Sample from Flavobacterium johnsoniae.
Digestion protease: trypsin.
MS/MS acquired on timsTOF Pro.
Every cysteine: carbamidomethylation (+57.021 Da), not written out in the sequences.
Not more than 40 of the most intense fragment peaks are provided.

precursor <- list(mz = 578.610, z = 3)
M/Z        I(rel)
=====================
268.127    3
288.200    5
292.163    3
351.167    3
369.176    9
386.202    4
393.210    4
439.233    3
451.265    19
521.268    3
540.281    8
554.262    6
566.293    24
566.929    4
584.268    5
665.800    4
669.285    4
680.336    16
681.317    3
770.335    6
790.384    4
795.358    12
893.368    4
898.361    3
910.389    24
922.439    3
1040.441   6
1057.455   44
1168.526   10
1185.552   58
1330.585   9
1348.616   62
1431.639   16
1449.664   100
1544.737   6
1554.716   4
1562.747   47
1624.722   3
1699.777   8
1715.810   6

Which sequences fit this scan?
GNITYKFDDNDYLR
Probability correct: 99%

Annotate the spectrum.
288.200 -> y2; 451.265 -> y3; 566.293 -> y4; 680.336 -> y5; 795.358 -> y6; 910.389 -> y7; 1057.455 -> y8; 1185.552 -> y9; 1348.616 -> y10; 1449.664 -> y11; 1562.747 -> y12; 386.202 -> b4; 1168.526 -> b10; 893.368 -> y7-NH3; 665.800 -> y10-H2O^2; 1544.737 -> y12-H2O; 268.127 -> b3-NH3; 369.176 -> b4-NH3; 292.163 -> int YK; 393.210 -> int TYK; 439.233 -> int YKF; 540.281 -> int TYKF; 554.262 -> int YKFD

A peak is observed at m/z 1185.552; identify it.
The ion y9 gives the peak at m/z 1185.552; it corresponds to the last 9 residues (KFDDNDYLR), charge 1+.